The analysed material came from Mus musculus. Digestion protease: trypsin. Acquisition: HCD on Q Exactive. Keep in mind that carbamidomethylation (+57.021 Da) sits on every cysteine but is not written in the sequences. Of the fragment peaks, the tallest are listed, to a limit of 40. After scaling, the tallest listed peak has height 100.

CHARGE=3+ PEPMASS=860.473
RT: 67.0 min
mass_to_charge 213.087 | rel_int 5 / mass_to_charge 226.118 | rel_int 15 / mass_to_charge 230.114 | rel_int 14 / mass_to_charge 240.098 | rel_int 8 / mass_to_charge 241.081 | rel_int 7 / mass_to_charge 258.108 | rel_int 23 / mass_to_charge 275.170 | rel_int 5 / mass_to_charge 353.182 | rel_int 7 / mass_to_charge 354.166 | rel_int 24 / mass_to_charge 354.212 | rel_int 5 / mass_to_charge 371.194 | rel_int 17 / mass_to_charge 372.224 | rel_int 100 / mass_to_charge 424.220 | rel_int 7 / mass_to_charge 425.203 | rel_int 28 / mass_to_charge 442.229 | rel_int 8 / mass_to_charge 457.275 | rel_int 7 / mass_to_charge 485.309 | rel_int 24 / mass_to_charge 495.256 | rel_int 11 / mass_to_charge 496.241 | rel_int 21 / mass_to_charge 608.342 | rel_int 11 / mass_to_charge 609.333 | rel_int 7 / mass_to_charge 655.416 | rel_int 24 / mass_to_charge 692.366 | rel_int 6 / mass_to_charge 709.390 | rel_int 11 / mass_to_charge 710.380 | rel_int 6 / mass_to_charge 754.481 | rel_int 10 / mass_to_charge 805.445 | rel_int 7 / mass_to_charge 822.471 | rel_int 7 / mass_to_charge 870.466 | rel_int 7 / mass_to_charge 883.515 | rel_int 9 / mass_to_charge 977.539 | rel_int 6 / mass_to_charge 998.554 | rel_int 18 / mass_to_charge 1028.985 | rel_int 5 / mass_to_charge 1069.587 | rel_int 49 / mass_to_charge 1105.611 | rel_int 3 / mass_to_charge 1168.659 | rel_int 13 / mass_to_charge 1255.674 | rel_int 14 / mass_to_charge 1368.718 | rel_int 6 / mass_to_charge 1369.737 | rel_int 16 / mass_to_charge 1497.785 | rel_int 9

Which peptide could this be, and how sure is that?
QELAALTLK(+114.04)QNSVADEVGLLPQK, high, 99%

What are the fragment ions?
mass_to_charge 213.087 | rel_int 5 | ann none / mass_to_charge 226.118 | rel_int 15 | ann internal PQ / mass_to_charge 230.114 | rel_int 14 | ann a2 / mass_to_charge 240.098 | rel_int 8 | ann b2-H2O / mass_to_charge 241.081 | rel_int 7 | ann b2-NH3 / mass_to_charge 258.108 | rel_int 23 | ann b2 / mass_to_charge 275.170 | rel_int 5 | ann y2 / mass_to_charge 353.182 | rel_int 7 | ann b3-H2O / mass_to_charge 354.166 | rel_int 24 | ann b3-NH3 / mass_to_charge 354.212 | rel_int 5 | ann y3-H2O / mass_to_charge 371.194 | rel_int 17 | ann b3 / mass_to_charge 372.224 | rel_int 100 | ann y3 / mass_to_charge 424.220 | rel_int 7 | ann b4-H2O / mass_to_charge 425.203 | rel_int 28 | ann b4-NH3 / mass_to_charge 442.229 | rel_int 8 | ann b4 / mass_to_charge 457.275 | rel_int 7 | ann internal TLK(+114.04) / mass_to_charge 485.309 | rel_int 24 | ann y4 / mass_to_charge 495.256 | rel_int 11 | ann b5-H2O / mass_to_charge 496.241 | rel_int 21 | ann b5-NH3 / mass_to_charge 608.342 | rel_int 11 | ann b6-H2O / mass_to_charge 609.333 | rel_int 7 | ann b6-NH3 / mass_to_charge 655.416 | rel_int 24 | ann y6 / mass_to_charge 692.366 | rel_int 6 | ann none / mass_to_charge 709.390 | rel_int 11 | ann b7-H2O / mass_to_charge 710.380 | rel_int 6 | ann b7-NH3 / mass_to_charge 754.481 | rel_int 10 | ann y7 / mass_to_charge 805.445 | rel_int 7 | ann none / mass_to_charge 822.471 | rel_int 7 | ann b8-H2O / mass_to_charge 870.466 | rel_int 7 | ann y15++ / mass_to_charge 883.515 | rel_int 9 | ann y8 / mass_to_charge 977.539 | rel_int 6 | ann y17++ / mass_to_charge 998.554 | rel_int 18 | ann y9 / mass_to_charge 1028.985 | rel_int 5 | ann none / mass_to_charge 1069.587 | rel_int 49 | ann y10 / mass_to_charge 1105.611 | rel_int 3 | ann none / mass_to_charge 1168.659 | rel_int 13 | ann y11 / mass_to_charge 1255.674 | rel_int 14 | ann y12 / mass_to_charge 1368.718 | rel_int 6 | ann none / mass_to_charge 1369.737 | rel_int 16 | ann y13 / mass_to_charge 1497.785 | rel_int 9 | ann y14

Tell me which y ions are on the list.
y2, y3, y4, y6, y7, y8, y9, y10, y11, y12, y13, y14, y15 and y17.